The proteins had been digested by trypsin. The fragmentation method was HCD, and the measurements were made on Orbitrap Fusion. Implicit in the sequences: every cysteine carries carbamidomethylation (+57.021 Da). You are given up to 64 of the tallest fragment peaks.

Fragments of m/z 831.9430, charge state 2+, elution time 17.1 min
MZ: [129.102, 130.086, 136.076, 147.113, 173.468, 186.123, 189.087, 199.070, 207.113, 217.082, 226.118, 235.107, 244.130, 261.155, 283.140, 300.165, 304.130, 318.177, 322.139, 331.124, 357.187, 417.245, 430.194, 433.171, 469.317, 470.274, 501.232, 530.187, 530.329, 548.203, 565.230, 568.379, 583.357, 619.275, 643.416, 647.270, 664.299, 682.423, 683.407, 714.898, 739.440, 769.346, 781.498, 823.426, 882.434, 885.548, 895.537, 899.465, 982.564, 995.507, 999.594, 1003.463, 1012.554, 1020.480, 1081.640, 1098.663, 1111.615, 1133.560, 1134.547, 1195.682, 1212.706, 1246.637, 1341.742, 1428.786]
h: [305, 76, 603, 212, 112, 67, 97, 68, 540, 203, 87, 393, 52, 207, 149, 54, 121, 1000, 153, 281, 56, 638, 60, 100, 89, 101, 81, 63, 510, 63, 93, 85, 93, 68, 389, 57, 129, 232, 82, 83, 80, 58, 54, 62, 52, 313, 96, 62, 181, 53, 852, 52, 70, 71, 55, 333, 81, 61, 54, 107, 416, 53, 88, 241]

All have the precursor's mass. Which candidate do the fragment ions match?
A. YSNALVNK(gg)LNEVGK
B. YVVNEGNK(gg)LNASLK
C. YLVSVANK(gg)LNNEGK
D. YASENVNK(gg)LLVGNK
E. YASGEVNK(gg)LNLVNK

Answer: D (YASENVNK(gg)LLVGNK). Matched b and y ions per candidate: 1 for A, 1 for B, 1 for C, 20 for D and 7 for E.

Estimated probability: 99%
Fragment annotation:
  129.10 y1-H2O
  130.09 y1-NH3
  136.08 imm(Y)
  147.11 y1
  189.09 int(SE-CO)
  199.07 int(SE-H2O)
  207.11 a2
  217.08 int(SE)
  235.11 b2
  244.13 y2-NH3
  261.16 y2
  300.17 y3-H2O
  304.13 b3-H2O
  318.18 y3
  322.14 b3
  331.12 int(SEN)
  357.19 int(NK(gg))
  417.25 y4
  430.19 int(SENV)
  433.17 b4-H2O
  469.32 int(K(gg)LL)
  470.27 int(NK(gg)L)
  530.33 y5
  548.20 b5-NH3
  565.23 b5
  568.38 int(K(gg)LLV)
  583.36 int(NK(gg)LL)
  643.42 y6
  647.27 b6-NH3
  664.30 b6
  714.90 y12++
  823.43 precursor-NH3++
  885.55 y7
  982.56 y8-NH3
  999.59 y8
  1003.46 b8-NH3
  1020.48 b8
  1081.64 y9-NH3
  1098.66 y9
  1133.56 b9
  1195.68 y10-NH3
  1212.71 y10
  1246.64 b10
  1341.74 y11
  1428.79 y12